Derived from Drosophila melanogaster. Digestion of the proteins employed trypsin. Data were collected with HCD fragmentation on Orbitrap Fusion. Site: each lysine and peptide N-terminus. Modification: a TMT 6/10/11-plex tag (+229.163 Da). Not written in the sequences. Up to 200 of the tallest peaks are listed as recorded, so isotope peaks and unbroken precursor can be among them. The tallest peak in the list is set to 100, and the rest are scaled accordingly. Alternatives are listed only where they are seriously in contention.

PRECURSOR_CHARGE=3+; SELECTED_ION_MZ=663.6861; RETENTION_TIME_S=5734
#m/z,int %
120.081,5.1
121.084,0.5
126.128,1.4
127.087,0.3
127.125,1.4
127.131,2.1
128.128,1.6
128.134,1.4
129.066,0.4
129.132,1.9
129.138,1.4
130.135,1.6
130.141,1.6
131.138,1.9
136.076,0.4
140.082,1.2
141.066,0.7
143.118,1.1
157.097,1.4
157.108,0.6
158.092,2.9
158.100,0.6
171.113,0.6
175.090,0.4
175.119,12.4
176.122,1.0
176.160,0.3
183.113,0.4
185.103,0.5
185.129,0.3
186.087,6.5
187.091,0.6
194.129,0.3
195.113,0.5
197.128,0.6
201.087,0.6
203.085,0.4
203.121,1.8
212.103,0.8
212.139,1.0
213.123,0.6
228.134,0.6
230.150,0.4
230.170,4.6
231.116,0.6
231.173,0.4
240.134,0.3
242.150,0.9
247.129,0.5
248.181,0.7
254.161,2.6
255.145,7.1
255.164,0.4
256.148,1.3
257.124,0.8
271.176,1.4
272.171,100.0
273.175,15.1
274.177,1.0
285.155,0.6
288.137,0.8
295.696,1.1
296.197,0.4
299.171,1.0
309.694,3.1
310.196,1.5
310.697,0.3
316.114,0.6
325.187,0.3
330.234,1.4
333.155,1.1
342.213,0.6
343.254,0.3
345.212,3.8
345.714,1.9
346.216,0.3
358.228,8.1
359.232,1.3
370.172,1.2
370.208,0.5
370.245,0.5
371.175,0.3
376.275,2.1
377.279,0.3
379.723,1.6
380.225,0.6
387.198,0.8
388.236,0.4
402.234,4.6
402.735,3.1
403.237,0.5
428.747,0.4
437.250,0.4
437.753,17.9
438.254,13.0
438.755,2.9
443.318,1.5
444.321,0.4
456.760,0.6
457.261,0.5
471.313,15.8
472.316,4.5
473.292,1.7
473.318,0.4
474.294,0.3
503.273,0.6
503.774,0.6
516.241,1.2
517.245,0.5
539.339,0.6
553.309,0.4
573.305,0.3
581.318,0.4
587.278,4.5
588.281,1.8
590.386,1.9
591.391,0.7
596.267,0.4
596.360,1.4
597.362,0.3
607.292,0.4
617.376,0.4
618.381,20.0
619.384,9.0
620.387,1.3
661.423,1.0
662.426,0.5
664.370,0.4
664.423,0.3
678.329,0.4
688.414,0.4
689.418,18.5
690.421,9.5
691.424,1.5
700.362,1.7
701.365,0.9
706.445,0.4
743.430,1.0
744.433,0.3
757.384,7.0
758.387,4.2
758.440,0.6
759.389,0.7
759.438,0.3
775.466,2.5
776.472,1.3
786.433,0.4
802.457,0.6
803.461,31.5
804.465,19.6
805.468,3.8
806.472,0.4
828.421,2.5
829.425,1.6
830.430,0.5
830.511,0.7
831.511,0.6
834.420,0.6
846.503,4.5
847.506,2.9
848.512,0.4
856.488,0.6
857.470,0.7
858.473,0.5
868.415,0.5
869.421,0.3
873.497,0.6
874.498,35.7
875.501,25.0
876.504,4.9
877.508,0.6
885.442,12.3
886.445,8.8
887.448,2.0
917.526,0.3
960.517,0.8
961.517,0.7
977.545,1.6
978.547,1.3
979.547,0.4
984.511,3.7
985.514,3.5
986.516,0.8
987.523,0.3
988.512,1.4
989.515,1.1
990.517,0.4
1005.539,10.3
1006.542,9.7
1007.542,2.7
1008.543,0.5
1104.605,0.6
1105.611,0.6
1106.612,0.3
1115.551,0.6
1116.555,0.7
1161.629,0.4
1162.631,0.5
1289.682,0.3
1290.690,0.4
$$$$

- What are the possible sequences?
  QLFANAMVGAGLAEDPR - 0.99

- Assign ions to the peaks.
  imm. F: 120.081
imm. F 13C: 121.084
reporter: 126.128
reporter: 127.125
reporter: 127.131
reporter: 128.128
reporter: 128.134
GA internal: 129.066
reporter: 129.132
reporter: 129.138
reporter: 130.135
reporter: 130.141
reporter: 131.138
GL-CO internal: 143.118
VG internal: 157.097
y1-H2O: 157.108
y1-NH3: 158.092
GL internal: 171.113
AM-CO internal: 175.090
y1: 175.119
y1 13C: 176.122
LA internal: 185.129
AN internal: 186.087
AN internal 13C: 187.091
AE internal: 201.087
AM internal: 203.085
MV-CO internal: 203.121
VGA internal: 228.134
tag ion: 230.170
MV internal: 231.116
tag ion 13C: 231.173
AGL internal: 242.150
y2-H2O: 254.161
y2-NH3: 255.145
y2-H2O 13C: 255.164
y2-NH3 13C: 256.148
ANA internal: 257.124
y2: 272.171
y2 13C: 273.175
y2 13C2: 274.177
VGAG internal: 285.155
MVG internal: 288.137
GAGL internal: 299.171
AED internal: 316.114
a1: 330.234
FAN internal: 333.155
b1: 358.228
b1 13C: 359.232
y3-NH3: 370.172
y3-NH3 13C: 371.175
y3: 387.198
a2: 443.318
a2 13C: 444.321
b2: 471.313
b2 13C: 472.316
b2 13C2: 473.318
y4: 516.241
y4 13C: 517.245
y5: 587.278
y5 13C: 588.281
a3: 590.386
a3 13C: 591.391
b3: 618.381
b3 13C: 619.384
b3 13C2: 620.387
a4: 661.423
a4 13C: 662.426
b4: 689.418
b4 13C: 690.421
b4 13C2: 691.424
y6: 700.362
y6 13C: 701.365
y7: 757.384
y7 13C: 758.387
y7 13C2: 759.389
a5: 775.466
a5 13C: 776.472
b5-NH3: 786.433
b5: 803.461
b5 13C: 804.465
b5 13C2: 805.468
b5 13C3: 806.472
y8: 828.421
y8 13C: 829.425
y8 13C2: 830.430
a6: 846.503
a6 13C: 847.506
a6 13C2: 848.512
b6-H2O: 856.488
b6-NH3: 857.470
b6-NH3 13C: 858.473
y9-NH3: 868.415
y9-NH3 13C: 869.421
b6: 874.498
b6 13C: 875.501
b6 13C2: 876.504
b6 13C3: 877.508
y9: 885.442
y9 13C: 886.445
y9 13C2: 887.448
a7: 977.545
a7 13C: 978.547
a7 13C2: 979.547
y10: 984.511
y10 13C: 985.514
y10 13C2: 986.516
y10 13C3: 987.523
b7-NH3: 988.512
b7-NH3 13C: 989.515
b7-NH3 13C2: 990.517
b7: 1005.539
b7 13C: 1006.542
b7 13C2: 1007.542
b7 13C3: 1008.543
b8: 1104.605
b8 13C: 1105.611
b8 13C2: 1106.612
y11: 1115.551
y11 13C: 1116.555
b9: 1161.629
b9 13C: 1162.631
b11: 1289.682
b11 13C: 1290.690

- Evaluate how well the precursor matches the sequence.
  With a calculated m/z of 663.6857, the error comes to +0.6 ppm.

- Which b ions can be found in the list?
  b1, b2, b3, b4, b5, b6, b7, b8, b9 and b11.

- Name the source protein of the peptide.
  Heat shock protein 75 kDa, mitochondrial (Trap1, A1Z6L9), residues 658 to 674.